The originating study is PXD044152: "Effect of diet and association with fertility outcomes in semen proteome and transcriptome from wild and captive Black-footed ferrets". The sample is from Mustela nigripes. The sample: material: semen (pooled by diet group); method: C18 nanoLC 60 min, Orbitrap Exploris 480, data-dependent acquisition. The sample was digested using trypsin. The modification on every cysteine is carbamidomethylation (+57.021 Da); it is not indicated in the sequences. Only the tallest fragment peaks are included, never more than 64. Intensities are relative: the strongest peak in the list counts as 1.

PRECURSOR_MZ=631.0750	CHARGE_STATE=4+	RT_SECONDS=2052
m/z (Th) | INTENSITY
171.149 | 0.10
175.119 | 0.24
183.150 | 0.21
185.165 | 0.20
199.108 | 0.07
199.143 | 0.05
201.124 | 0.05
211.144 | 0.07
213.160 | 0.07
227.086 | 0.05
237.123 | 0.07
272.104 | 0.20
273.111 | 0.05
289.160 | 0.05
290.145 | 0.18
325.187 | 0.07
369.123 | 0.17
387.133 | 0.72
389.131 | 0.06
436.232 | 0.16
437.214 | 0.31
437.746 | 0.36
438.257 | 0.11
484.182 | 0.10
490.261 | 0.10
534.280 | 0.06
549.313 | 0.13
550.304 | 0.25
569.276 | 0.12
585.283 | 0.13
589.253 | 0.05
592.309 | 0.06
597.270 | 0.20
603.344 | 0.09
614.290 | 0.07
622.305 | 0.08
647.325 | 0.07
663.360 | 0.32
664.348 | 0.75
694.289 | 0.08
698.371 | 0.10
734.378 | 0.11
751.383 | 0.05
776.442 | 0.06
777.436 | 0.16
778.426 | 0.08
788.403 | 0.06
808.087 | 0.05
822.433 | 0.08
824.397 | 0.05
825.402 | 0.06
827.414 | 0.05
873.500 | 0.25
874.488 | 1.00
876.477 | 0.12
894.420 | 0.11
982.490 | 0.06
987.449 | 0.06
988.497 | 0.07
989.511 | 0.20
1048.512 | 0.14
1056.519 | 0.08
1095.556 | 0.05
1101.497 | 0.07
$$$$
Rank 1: LVLVHEKEDMILNCELSWHR, high, 90%
Modified residues: only the fixed ones
Formula: C111H177N31O32S2
Bonds covered: 7 of 19
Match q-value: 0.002
Observed mass: 2520.271 Da
Fragment ions: y_1 (175.119); a_2 (185.165); y_4 (585.283); y_5 (698.371); b_2 (213.160); y_8 (1101.497); y_7 (987.449); y_6 (827.414)